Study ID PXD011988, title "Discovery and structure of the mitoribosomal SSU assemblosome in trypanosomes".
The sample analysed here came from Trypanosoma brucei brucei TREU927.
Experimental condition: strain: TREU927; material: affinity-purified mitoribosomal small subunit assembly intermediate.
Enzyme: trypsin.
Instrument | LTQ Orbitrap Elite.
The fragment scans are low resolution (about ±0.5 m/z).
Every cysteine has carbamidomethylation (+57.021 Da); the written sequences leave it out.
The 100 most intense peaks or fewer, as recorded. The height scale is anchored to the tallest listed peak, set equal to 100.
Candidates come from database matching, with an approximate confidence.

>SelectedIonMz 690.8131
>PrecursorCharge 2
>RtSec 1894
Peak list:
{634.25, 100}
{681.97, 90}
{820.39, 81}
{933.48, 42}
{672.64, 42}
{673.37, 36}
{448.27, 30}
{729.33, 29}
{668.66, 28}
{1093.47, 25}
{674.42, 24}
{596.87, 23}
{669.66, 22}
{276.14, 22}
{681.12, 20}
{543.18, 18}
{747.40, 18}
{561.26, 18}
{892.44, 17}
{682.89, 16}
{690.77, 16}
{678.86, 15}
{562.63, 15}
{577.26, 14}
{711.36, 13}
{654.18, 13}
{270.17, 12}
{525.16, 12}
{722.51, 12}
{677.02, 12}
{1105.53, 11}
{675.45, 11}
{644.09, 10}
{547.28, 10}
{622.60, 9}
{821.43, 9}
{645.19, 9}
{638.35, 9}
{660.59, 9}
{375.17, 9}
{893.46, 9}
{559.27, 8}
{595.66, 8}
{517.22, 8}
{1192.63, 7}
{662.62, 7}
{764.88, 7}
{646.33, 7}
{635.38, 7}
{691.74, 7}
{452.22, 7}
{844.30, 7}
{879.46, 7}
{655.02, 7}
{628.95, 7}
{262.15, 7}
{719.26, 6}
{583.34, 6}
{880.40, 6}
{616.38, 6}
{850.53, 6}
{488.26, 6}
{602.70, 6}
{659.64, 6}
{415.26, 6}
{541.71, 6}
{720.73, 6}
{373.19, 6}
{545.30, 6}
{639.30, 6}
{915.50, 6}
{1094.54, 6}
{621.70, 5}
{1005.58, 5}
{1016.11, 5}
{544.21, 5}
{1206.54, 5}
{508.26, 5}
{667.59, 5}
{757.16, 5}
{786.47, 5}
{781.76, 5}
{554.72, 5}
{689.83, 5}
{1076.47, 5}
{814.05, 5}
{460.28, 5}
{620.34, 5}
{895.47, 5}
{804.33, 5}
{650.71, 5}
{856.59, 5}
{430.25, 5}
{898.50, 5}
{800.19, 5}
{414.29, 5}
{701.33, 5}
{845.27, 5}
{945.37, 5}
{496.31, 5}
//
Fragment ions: 276.14 is y2, 577.26 is y5, 634.25 is y6, 820.39 is y7, 933.48 is y8, 1093.47 is y9, 547.28 is y9 2+, 1192.63 is y10, 596.87 is y10 2+, 561.26 is b5, 747.40 is b6, 804.33 is b7, 1105.53 is b10, 1206.54 is b11, 373.19 is y3-H2O, 559.27 is y5-H2O, 616.38 is y6-H2O, 1076.47 is y9-NH3, 270.17 is b3-H2O, 729.33 is b6-H2O, 786.47 is b7-H2O, 448.27 is y4 or b4, 681.97 is precursor-H2O 2+, 635.38 is y6 isotope, 821.43 is y7 isotope, 1094.54 is y9 isotope
First choice: STVCLWGEGDTR
P(correct): 99%
Modified residues: only the fixed ones; Bond coverage: 8 of 11